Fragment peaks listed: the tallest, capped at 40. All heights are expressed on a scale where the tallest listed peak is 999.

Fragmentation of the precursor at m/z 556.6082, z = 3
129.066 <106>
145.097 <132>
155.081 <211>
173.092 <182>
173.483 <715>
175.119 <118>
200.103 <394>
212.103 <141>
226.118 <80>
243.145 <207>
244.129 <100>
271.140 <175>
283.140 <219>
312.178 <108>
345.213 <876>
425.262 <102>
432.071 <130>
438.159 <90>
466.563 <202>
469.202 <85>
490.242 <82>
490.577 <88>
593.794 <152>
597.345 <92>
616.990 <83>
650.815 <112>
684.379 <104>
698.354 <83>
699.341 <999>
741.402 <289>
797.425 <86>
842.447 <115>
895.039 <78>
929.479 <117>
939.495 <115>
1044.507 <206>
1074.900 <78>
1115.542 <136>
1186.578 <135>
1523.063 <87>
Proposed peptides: {"AGAAPNAADSTGSTALHR": "high, 99%"}
Modifications: none
Theoretical neutral mass: 1666.8023 Da
Precursor error: +0.3 ppm
Bonds covered: 15 of 17
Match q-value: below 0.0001
Protein's organism: Chlamydomonas reinhardtii
Observed mass: 1666.803 Da
Order not shown by the fragments: A1-G2, T14-A15
What each peak is:
129.066 <106> <b2>
145.097 <132> <int TA-28>
155.081 <211> <int TA-18>
173.092 <182> <int TA>
173.483 <715> <?>
175.119 <118> <y1>
200.103 <394> <b3>
212.103 <141> <int PN>
226.118 <80> <?>
243.145 <207> <a4>
244.129 <100> <?>
271.140 <175> <b4>
283.140 <219> <int APN>
312.178 <108> <y2>
345.213 <876> <?>
425.262 <102> <y3>
432.071 <130> <?>
438.159 <90> <?>
466.563 <202> <?>
469.202 <85> <int PNAAD>
490.242 <82> <y15(3+)>
490.577 <88> <y15(3+)+i>
593.794 <152> <y12(2+)>
597.345 <92> <y5>
616.990 <83> <?>
650.815 <112> <y13(2+)>
684.379 <104> <y6>
698.354 <83> <?>
699.341 <999> <y14(2+)>
741.402 <289> <y7>
797.425 <86> <?>
842.447 <115> <y8>
895.039 <78> <?>
929.479 <117> <y9>
939.495 <115> <?>
1044.507 <206> <y10>
1074.900 <78> <?>
1115.542 <136> <y11>
1186.578 <135> <y12>
1523.063 <87> <?>

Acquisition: Organism: Chlamydomonas reinhardtii. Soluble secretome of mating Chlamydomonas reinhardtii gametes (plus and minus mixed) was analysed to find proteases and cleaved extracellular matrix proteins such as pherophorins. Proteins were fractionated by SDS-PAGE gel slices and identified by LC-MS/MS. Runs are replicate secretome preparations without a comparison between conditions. Experimental condition: material: soluble secretome of mating gametes; extract: SDS-PAGE gel slice, tryptic digest. Proteolysis: trypsin. Acquisition: HCD on Orbitrap Fusion.